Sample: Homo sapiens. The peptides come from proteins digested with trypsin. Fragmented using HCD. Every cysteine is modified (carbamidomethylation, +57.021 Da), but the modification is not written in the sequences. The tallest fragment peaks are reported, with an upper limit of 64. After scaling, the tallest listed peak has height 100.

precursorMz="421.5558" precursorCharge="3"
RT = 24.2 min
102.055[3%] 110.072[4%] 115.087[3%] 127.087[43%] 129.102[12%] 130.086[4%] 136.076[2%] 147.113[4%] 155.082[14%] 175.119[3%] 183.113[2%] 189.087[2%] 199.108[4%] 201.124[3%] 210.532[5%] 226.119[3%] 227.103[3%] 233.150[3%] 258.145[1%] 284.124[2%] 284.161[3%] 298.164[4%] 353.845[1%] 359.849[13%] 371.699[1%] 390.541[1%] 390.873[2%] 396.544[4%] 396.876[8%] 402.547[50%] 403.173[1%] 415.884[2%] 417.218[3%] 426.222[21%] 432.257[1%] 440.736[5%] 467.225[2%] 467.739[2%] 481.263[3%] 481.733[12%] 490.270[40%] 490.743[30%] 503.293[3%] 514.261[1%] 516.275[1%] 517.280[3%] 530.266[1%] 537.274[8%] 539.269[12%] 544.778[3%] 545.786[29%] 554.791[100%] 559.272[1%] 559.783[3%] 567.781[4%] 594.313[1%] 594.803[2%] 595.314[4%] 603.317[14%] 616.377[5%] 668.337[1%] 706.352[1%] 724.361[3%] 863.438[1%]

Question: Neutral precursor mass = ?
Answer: Using (m/z − 1.00728) × 3, the mass is 1261.646 Da.

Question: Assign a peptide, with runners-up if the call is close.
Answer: GPEVREYREK [firm, 99%]

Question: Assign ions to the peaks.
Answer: 554.791 y8 2+; 402.547 y9 3+; 127.087 a2; 490.270 y7 2+; 545.786 y8-H2O 2+; 603.317 y9 2+; 155.082 b2; 129.102 y1-H2O; 440.736 y6 2+; 130.086 y1-NH3; 147.113 y1; 298.164 y4 2+; 199.108 int PE-CO; 595.314 y4; 724.361 y5; 102.055 E immonium; 227.103 int PE; 481.263 y7-H2O 2+; 415.884 p-NH3 3+; 136.076 Y immonium; 594.803 y9-NH3 2+; 284.124 b3; 668.337 b6; 706.352 y5-H2O; 432.257 y3; 863.438 y6-NH3; 258.145 y2-H2O; 514.261 int EVRE; 594.313 y9-H2O 2+